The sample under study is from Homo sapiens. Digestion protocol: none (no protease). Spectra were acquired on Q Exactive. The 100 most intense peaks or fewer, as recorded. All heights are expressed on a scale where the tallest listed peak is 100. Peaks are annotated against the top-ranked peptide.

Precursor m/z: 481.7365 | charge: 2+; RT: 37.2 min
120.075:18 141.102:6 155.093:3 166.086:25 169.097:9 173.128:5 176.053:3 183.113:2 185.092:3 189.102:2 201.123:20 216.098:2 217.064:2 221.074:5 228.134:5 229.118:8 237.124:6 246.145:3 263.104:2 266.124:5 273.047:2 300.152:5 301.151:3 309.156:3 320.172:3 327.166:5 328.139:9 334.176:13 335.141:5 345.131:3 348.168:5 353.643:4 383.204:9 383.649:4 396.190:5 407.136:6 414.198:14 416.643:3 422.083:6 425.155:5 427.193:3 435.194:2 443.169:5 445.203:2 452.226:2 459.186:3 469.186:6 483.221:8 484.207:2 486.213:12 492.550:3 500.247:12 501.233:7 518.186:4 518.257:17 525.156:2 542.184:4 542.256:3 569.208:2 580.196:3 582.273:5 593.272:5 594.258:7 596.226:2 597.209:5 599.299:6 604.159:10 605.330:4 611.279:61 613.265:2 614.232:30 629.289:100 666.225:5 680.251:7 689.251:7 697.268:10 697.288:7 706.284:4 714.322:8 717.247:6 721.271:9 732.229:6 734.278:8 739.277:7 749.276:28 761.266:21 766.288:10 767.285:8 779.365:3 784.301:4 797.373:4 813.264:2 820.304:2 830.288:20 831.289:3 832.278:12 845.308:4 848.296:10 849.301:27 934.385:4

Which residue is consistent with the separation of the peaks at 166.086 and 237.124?
The interval measures 71.038 and matches alanine (A), residue mass 71.037.

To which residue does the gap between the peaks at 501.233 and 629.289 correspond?
Measured gap 128.056 versus residue mass 128.059: a match to glutamine (Q).

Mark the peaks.
b6: 629.289
b6-H2O: 611.279
y1: 166.086
b4: 414.198
y3: 334.176
b5: 501.233
y2: 237.124
int(PTQ): 327.166
b4-H2O: 396.190
b8: 797.373
b2: 185.092
int(PTQSQ): 542.256
int(PTQ-H2O): 309.156
b8-H2O: 779.365
int(TQSQ): 445.203
b5-NH3: 484.207

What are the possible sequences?
SPTQSQPAF (confident)

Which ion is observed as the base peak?
The ion at m/z 629.289 is b6, corresponding to the first 6 residues (SPTQSQ), charge 1+.